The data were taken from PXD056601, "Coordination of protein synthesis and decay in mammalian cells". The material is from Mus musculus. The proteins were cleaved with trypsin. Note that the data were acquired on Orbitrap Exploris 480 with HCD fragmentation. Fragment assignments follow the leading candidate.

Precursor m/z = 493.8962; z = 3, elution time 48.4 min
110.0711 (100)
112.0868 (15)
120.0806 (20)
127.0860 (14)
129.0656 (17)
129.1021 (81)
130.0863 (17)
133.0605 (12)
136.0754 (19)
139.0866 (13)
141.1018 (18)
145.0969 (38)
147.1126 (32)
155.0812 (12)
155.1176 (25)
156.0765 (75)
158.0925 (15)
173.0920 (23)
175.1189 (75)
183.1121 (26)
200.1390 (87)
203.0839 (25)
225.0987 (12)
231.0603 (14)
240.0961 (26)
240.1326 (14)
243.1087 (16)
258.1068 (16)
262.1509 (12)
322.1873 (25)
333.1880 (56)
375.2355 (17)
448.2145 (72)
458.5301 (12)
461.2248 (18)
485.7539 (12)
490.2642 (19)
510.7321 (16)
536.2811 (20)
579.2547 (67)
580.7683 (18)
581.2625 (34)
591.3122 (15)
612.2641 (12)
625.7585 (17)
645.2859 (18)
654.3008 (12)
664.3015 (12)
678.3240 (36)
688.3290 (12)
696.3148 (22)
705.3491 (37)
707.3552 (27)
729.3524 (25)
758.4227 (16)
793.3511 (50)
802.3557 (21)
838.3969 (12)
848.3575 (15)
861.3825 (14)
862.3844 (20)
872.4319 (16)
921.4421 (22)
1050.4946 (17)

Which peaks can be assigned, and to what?
175.1189 is y1 +R; 333.1880 is y3 +SA; 448.2145 is y4 +D; 579.2547 is y5 +M; 678.3240 is y6 +V; 793.3511 is y7 +D; 921.4421 is y8 +K; 461.2248 is y8++; 1050.4946 is y9 +E; 654.3008 is y11++ +EQ; 173.0920 is b2 +AT; 802.3557 is b7; 158.0925 is y1-NH3; 580.7683 is y10-H2O++; 581.2625 is y10-NH3++; 696.3148 is y12-NH3++; 155.0812 is b2-H2O; 145.0969 is a2; 112.0868 is imm R-NH3

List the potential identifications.
ATEQEKDVMDSAR 0.99

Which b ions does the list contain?
b2 and b7.

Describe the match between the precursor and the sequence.
We calculate m/z 493.8963, so the error is -0.2 ppm.

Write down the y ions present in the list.
y1, y3, y4, y5, y6, y7, y8, y9 and y11.

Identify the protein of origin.
Proteasome adapter and scaffold protein ECM29 (Ecpas, Q6PDI5), residues 1314 to 1326.